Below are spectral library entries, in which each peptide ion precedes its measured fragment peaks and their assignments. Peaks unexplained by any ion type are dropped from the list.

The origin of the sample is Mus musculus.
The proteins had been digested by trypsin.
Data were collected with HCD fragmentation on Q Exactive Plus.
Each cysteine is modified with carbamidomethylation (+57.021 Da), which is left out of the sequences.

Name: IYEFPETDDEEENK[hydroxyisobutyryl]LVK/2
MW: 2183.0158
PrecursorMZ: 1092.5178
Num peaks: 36
120.081 91 imm(F)
129.102 71 y1-18
130.086 71 y1-17
136.076 419 imm(Y)
147.113 85 y1
199.108 169 int. PE-28
227.103 278 int. PE
246.182 94 y2
249.126 88 int. EF-28
249.160 999 a2
265.120 50 int. YE-28
277.118 71 int. EF
277.155 926 b2
293.113 300 int. YE
310.140 45 int. PET-18
328.151 119 int. PET
329.181 53 int. NK[hydroxyisobutyryl]
359.265 71 y3
378.201 60 a3
406.198 467 b3
440.185 108 int. YEF
443.179 55 int. PETD
558.206 70 int. PETDD
573.400 106 y4
687.450 88 y5
703.348 46 y11^2+
807.383 123 y13-18^2+
816.378 53 y13^2+
945.529 85 y7
1074.563 139 y8
1189.602 172 y9
1304.630 164 y10
1405.677 175 y11
1534.719 109 y12
1631.768 108 y13
1632.769 133 y13 isotope
Posterior probability: 90%

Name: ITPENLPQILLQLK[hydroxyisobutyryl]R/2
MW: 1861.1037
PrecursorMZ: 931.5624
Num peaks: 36
175.119 63 y1
187.145 72 a2
199.108 80 int. TP
200.140 18 int. NL-28
215.139 25 b2
226.119 66 int. PQ
227.103 155 int. PE
228.134 18 int. NL
312.196 14 b3
328.151 21 int. TPE
339.204 45 int. LPQ
341.146 426 int. PEN
372.224 20 y2-17
389.252 24 y2
442.195 25 int. TPEN
452.289 37 int. LPQI
454.231 127 int. PENL
502.336 49 y3
537.270 21 b5-18
538.258 14 b5-17
555.281 39 b5
630.397 62 y4
650.352 22 b6-18
668.367 16 b6
693.433 20 int. PQILLQ
743.482 57 y5
839.543 15 y6-17
856.569 117 y6
969.651 71 y7
1097.712 60 y8
1177.734 37 y9-17
1194.760 999 y9
1307.854 76 y10
1421.880 53 y11
1550.911 15 y12
1648.002 23 y13
Posterior probability: 90%